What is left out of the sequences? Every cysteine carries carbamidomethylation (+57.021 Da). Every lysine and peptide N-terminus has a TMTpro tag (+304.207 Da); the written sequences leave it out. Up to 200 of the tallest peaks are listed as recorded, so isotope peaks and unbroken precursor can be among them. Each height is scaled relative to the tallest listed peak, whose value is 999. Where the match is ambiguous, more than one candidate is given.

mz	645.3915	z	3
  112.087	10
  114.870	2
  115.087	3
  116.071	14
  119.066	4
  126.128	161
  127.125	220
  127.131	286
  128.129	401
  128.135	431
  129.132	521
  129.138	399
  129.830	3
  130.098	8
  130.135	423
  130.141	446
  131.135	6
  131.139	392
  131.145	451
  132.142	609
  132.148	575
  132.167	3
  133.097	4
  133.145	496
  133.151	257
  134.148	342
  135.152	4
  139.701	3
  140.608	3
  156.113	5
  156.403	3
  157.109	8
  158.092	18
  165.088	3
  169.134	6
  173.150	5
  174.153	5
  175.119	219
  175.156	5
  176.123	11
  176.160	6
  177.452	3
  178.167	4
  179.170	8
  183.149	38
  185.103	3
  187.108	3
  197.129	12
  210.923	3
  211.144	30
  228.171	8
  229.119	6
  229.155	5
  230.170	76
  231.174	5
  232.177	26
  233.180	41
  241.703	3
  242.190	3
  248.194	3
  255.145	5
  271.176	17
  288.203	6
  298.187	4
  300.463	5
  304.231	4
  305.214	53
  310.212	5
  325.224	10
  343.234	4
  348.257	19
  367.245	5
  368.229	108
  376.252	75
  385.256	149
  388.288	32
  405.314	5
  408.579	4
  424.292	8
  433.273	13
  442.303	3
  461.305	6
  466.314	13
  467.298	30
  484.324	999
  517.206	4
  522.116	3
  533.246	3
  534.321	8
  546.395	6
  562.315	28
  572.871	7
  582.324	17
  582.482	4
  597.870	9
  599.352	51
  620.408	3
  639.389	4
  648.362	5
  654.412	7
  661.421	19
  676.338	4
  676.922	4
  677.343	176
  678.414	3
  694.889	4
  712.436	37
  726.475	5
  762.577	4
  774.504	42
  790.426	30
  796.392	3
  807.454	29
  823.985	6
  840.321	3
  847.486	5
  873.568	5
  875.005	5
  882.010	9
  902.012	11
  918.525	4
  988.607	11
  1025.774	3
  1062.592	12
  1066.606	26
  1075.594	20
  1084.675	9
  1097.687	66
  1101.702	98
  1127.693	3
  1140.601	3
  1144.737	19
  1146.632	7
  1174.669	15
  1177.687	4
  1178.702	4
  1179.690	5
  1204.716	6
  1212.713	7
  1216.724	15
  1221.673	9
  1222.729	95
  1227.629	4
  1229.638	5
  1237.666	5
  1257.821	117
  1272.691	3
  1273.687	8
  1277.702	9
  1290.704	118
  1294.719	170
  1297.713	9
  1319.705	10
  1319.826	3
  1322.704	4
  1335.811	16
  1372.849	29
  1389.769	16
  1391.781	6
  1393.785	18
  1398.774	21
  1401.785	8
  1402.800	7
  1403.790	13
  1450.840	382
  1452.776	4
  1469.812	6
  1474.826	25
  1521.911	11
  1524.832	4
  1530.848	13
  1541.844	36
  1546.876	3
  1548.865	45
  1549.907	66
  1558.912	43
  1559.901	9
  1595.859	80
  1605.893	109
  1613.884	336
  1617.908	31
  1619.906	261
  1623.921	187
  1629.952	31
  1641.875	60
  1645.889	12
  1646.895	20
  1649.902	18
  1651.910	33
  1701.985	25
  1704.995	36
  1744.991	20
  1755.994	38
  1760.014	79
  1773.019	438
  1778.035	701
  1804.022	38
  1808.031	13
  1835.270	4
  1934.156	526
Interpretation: AGEDLKIDVPIR (confidence 99%)
Modified residues: only the fixed ones
Chemical formula: C74[13C]14H150N18[15N]4O25
Calculated mass: 1933.1494 Da
Share of listed intensity explained: 72%
Bonds covered: 11 of 11
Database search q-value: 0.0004
Source protein: Titin (TTN, A0A9F5I8Y1)
Residues: 24701-24712
Protein's organism: Python bivittatus
Neutral mass: 1933.153 Da
Stretches of unproven order: none
Assigned peaks: 112.087 -> imm R-NH3 | 126.128 -> reporter ion | 127.125 -> reporter ion | 127.131 -> reporter ion | 128.129 -> reporter ion | 128.135 -> reporter ion | 129.132 -> reporter ion | 129.138 -> reporter ion | 130.135 -> reporter ion | 130.141 -> reporter ion | 131.135 -> reporter ion | 131.139 -> reporter ion | 131.145 -> reporter ion | 132.142 -> reporter ion | 132.148 -> reporter ion | 133.145 -> reporter ion | 133.151 -> reporter ion | 134.148 -> reporter ion | 135.152 -> reporter ion | 157.109 -> y1-H2O | 158.092 -> y1-NH3 | 169.134 -> internal VP-CO | 175.119 -> y1 | 176.123 -> y1 13C | 183.149 -> internal PI-CO | 197.129 -> internal VP | 211.144 -> internal PI | 229.119 -> internal DL | 271.176 -> y2-NH3 | 288.203 -> y2 | 305.214 -> cleaved tag | 310.212 -> internal VPI | 348.257 -> a1 | 367.245 -> y3-H2O | 368.229 -> y3-NH3 | 376.252 -> b1 | 385.256 -> y3 | 433.273 -> b2 | 466.314 -> y4-H2O | 467.298 -> y4-NH3 | 484.324 -> y4 | 534.321 -> a3 | 546.395 -> internal LK | 562.315 -> b3 | 572.871 -> y7^2+ | 582.324 -> y5-NH3 | 599.352 -> y5 | 620.408 -> y8-H2O^2+ | 639.389 -> precursor-H2O^3+ | 661.421 -> internal DLK | 677.343 -> b4 | 678.414 -> y9-NH3^2+ | 712.436 -> y6 | 774.504 -> internal DLKI | 790.426 -> b5 | 823.985 -> b10^2+ | 1144.737 -> y7 | 1204.716 -> b6-H2O | 1222.729 -> b6 | 1257.821 -> y8 | 1335.811 -> b7 | 1372.849 -> y9 | 1450.840 -> b8 | 1521.911 -> a9 | 1549.907 -> b9 | 1558.912 -> y11 | 1934.156 -> precursor

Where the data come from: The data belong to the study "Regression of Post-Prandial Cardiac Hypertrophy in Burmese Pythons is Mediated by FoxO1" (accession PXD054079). The sample derives from Python bivittatus. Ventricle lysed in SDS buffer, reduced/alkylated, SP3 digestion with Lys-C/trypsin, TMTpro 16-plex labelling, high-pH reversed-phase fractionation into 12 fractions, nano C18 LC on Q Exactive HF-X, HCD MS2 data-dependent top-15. The proteins were cleaved with trypsin. Spectrometer: Q Exactive HF-X. Fragment peaks have been charge-reduced to 1+ wherever their charge could be determined.